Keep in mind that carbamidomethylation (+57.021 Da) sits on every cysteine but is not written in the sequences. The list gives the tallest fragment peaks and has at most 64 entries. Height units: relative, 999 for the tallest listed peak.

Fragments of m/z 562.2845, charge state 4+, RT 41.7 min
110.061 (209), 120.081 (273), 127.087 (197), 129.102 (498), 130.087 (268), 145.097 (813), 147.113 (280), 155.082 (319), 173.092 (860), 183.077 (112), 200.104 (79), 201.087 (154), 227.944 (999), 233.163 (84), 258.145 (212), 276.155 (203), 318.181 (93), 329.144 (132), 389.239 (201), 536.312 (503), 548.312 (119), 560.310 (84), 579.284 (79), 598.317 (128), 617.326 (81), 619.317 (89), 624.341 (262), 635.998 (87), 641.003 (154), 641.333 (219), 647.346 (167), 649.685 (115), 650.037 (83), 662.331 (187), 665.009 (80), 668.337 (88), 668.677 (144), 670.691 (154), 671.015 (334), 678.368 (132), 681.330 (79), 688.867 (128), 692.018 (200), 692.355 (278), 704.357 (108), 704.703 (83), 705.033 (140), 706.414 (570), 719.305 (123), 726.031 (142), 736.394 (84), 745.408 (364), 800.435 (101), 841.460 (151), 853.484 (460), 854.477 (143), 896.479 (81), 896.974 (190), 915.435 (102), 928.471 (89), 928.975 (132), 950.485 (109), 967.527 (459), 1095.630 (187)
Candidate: ATAEQM[Oxidation]KDIM[Oxidation]KNFGIFLEK
Assignment confidence: 99%
Mods: oxidation on M6 and oxidation on M10; Chemical formula: C99H160N24O31S2; Theoretical neutral mass: 2245.1123 Da; Mass error: -1.5 ppm; Cleavages seen: 11 of 18; Stretches of unproven order: A1-T2, E4-D8, I9-M10, G14-I15
Peak annotations: 173.092 = b2, 145.097 = a2, 706.414 = y6, 536.312 = y4, 129.102 = y1-H2O, 853.484 = y7, 967.527 = y8, 155.082 = b2-H2O, 147.113 = y1, 692.355 = y17+++ iso1, 120.081 = immonium F, 130.087 = y1-NH3, 258.145 = y2-H2O, 276.155 = y2, 389.239 = y3, 692.018 = y17+++, 1095.630 = y9, 201.087 = int. AE, 668.677 = y16+++ iso1, 678.368 = y11++, 329.144 = int. AEQ, 928.975 = y15-NH3++, 548.312 = y9++, 183.077 = int. AE-H2O, 950.485 = y8-NH3, 318.181 = int. FGI, 928.471 = y15-H2O++, 668.337 = y16+++

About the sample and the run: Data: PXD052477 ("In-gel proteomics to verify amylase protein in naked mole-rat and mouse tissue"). The study covers Mus musculus and Heterocephalus glaber. Sample conditions: extract: in-gel tryptic digest. The digestion used trypsin. Tandem mass spectra were obtained on Orbitrap Exploris 480 by means of HCD fragmentation.